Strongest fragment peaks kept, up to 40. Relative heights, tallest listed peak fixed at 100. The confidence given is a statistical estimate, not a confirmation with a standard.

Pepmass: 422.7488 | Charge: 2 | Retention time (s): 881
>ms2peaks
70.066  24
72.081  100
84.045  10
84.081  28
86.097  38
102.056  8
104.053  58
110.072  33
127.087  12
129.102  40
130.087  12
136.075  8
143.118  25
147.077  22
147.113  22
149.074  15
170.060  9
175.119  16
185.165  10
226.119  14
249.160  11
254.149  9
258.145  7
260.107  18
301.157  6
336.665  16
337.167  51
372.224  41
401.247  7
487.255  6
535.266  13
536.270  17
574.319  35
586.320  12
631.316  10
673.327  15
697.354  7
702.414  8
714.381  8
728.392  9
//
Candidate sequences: {"VK(+43.01)ANLEK": "long shot, 25%", "(+43.01)-VKANLEK": "long shot, 10%"}
Observed mass: 843.483 Da
Assignments (first sequence):
immonium V 72.081
immonium E-H2O 84.045
immonium K-NH3 84.081
immonium L/I 86.097
immonium E 102.056
y1-H2O 129.102
y1-NH3 130.087
y1 147.113
b2-NH3 254.149
y2-H2O 258.145
y5 574.319
y6-NH3 728.392

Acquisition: Biological source: Homo sapiens. Experimental condition: treatment: bait: biotinylated LINC00955 RNA probe. The protein sample was treated with trypsin for digestion. Spectra were acquired by HCD fragmentation; the instrument was Q Exactive HF.